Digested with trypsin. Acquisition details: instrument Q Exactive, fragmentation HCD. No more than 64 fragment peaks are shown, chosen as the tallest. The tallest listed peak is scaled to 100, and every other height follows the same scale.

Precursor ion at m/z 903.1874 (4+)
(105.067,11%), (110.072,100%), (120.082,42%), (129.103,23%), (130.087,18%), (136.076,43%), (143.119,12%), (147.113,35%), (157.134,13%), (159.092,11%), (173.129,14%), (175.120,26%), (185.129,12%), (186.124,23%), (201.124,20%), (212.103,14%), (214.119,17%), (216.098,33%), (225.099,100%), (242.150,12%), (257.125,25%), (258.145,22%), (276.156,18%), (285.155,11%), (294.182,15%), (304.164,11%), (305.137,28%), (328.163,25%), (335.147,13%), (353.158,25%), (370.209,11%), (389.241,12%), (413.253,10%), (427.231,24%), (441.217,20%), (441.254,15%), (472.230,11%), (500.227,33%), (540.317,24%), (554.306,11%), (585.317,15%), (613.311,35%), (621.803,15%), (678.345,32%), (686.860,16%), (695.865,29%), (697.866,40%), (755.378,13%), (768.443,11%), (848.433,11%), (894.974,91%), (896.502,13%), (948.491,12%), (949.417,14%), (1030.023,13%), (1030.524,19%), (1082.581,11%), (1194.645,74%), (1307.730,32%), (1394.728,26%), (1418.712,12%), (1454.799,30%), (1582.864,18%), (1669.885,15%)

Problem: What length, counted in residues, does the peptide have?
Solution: 34 residues.

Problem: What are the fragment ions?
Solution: 110.072 is immonium H; 136.076 is immonium Y; 157.134 is a2; 159.092 is immonium W; 175.120 is y1; 185.129 is b2; 242.150 is b3; 257.125 is int. AGGA; 258.145 is int. AVS; 304.164 is y2; 370.209 is b5; 413.253 is a6; 441.217 is y3; 441.254 is b6; 540.317 is b7; 554.306 is y4; 697.866 is y11^2+; 755.378 is y12^2+; 768.443 is y6; 848.433 is y14^2+; 896.502 is y7; 948.491 is y16^2+; 1030.023 is y17^2+; 1030.524 is y17^2+ iso1; 1082.581 is y8; 1394.728 is y11

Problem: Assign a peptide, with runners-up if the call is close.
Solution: IAGGAAVSDSSSTSM[Oxidation]NVYSLSVDPNTWQTLLHER
Confidence in the match: secure

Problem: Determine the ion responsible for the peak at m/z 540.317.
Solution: Ion b7 is the peak at m/z 540.317: the first 7 residues (IAGGAAV), charge 1+.

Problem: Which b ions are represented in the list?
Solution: b2, b3, b5, b6 and b7.